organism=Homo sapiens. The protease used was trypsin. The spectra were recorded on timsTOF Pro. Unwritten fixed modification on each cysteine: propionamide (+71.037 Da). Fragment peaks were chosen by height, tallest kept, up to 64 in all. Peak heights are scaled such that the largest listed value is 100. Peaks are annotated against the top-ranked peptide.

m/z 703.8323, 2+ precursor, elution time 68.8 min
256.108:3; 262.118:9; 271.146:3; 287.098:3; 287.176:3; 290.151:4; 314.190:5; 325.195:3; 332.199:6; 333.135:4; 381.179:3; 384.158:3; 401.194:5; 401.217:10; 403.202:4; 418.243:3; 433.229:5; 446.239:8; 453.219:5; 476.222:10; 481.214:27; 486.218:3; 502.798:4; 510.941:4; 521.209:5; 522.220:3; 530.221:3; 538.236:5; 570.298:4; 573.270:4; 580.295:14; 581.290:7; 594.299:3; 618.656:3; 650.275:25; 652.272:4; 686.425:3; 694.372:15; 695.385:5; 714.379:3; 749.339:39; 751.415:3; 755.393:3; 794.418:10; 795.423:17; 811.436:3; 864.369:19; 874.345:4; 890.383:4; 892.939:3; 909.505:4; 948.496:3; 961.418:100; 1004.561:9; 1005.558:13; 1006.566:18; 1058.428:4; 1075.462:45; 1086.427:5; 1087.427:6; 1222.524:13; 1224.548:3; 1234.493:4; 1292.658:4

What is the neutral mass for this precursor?
1405.650 Da, obtained as 2 × (m/z − 1.00728).

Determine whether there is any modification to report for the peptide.
No, nothing to report.

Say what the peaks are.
{"290.151": "y2 +DR", "476.222": "y3 +W", "650.275": "y4 +C", "749.339": "y5 +V", "864.369": "y6 +D", "961.418": "y7 +P", "481.214": "y7++", "1075.462": "y8 +N", "538.236": "y8++", "1222.524": "y9 +F", "332.199": "b3 +ALF", "446.239": "b4 +N", "1058.428": "y8-NH3", "314.190": "b3-H2O", "418.243": "a4", "262.118": "int FN"}

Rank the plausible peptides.
ALFNPDVCWDR
Estimated confidence: high, 99%
Next best: none in contention

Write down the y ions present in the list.
y2, y3, y4, y5, y6, y7, y8 and y9.